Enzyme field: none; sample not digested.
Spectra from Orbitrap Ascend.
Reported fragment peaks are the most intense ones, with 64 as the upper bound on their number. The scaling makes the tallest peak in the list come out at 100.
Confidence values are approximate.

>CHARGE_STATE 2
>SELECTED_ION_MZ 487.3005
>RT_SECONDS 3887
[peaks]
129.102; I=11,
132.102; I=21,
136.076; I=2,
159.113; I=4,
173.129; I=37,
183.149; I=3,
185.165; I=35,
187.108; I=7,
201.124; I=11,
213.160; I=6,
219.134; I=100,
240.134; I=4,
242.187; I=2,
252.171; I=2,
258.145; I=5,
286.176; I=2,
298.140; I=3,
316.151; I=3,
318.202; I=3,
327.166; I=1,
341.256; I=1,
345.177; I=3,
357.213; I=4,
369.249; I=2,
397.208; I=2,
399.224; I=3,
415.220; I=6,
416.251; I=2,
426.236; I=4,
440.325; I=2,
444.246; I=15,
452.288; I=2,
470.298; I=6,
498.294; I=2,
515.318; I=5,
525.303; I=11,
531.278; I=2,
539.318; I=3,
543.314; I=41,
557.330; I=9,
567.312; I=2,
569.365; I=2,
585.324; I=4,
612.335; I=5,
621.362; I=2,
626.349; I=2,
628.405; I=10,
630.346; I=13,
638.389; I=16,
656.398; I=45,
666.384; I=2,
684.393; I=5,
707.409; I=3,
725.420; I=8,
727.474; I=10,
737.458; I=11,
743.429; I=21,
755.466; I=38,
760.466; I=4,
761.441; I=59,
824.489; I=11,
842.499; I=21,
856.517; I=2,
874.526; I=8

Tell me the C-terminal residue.
L/I, leucine or isoleucine.

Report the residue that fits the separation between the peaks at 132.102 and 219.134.
Gap 87.032: serine (S), residue mass 87.032.

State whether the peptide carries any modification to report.
No.

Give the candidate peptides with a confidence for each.
VIKESVVSI
Estimated confidence: secure

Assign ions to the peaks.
{"132.10": "y1", "159.11": "int(SV-CO)", "185.17": "a2", "187.11": "int(SV)", "201.12": "y2-H2O", "213.16": "b2", "219.13": "y2", "240.13": "int(KE-H2O)", "242.19": "int(IK)", "258.15": "int(KE)", "286.18": "int(SVV)", "298.14": "int(ESV-H2O)", "316.15": "int(ESV)", "318.20": "y3", "327.17": "int(KES-H2O)", "341.26": "b3", "345.18": "int(KES)", "415.22": "int(ESVV)", "444.25": "int(KESV)", "452.29": "b4-H2O", "470.30": "b4", "539.32": "b5-H2O", "557.33": "b5", "628.41": "a6", "638.39": "b6-H2O", "656.40": "b6", "727.47": "a7", "737.46": "b7-H2O", "743.43": "y7-H2O", "755.47": "b7", "761.44": "y7", "824.49": "b8-H2O", "842.50": "b8", "856.52": "y8-H2O", "874.53": "y8"}

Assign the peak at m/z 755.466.
Peak at m/z 755.466, assigned b7: the first 7 residues (VIKESVV), charge 1+.

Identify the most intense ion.
mz=219.134; ion=y2; description=the last 2 residues (SI), charge 1+

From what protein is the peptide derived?
Tyrosine-protein kinase JAK1 (JAK1, P23458), residues 376 to 384.